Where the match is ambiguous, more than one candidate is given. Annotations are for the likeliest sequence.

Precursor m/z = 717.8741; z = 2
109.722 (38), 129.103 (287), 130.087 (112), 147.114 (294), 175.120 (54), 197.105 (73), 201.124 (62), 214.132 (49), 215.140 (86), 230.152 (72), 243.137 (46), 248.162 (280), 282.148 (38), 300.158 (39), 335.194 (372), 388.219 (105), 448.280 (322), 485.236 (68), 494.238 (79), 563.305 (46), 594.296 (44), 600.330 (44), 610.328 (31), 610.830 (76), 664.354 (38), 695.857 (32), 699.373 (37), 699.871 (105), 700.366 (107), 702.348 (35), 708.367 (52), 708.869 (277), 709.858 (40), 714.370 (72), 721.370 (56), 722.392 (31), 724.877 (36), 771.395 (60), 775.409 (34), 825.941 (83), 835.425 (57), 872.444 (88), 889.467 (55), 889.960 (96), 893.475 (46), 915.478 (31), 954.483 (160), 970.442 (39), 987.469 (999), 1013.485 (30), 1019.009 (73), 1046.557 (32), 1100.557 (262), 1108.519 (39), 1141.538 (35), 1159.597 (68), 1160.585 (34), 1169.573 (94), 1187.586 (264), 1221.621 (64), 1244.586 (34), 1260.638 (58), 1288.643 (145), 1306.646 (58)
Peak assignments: 147.114 y1 +K, 248.162 y2 +T, 335.194 y3 +S, 448.280 y4 +I, 563.305 y5 +D, 664.354 y6 +T, 721.370 y7 +G, 835.425 y8 +N, 1108.519 y10 +SW, 1221.621 y11 +I, 214.132 b2 +GR, 600.330 b5 +ISW, 714.370 b6 +N, 771.395 b7 +G, 872.444 b8 +T, 987.469 b9 +D, 494.238 b9++, 1100.557 b10 +I, 1187.586 b11 +S, 594.296 b11++, 1288.643 b12 +T, 129.103 y1-H2O, 130.087 y1-NH3, 230.152 y2-H2O, 197.105 b2-NH3, 970.442 b9-NH3, 485.236 b9-H2O++, 1169.573 b11-H2O, 1159.597 a11, 1260.638 a12, 708.869 prec-H2O++, 201.124 internal IS
Proposed peptides: {"GRISWNGTDISTK": "99%"}
Modifications: none
Calculated mass: 1433.7263 Da
Precursor error: +5.1 ppm
Explained intensity: 73%
Backbone bonds with an ion: 10 of 12
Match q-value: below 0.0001
From protein: ABC transporter ATP-binding protein (C3Y92_17480, A0A4P6HNV0)
Position in protein: 56-68
Residues whose order the peaks leave open: G1-R2, S4-W5

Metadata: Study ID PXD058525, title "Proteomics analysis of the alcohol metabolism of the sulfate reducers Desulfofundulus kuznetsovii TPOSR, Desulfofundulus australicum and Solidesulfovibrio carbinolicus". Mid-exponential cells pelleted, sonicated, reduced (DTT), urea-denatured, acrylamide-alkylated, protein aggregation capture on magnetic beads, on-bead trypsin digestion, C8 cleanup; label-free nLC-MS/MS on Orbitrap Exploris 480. Digestion of the proteins employed trypsin. Acquired on Orbitrap Exploris 480 with HCD.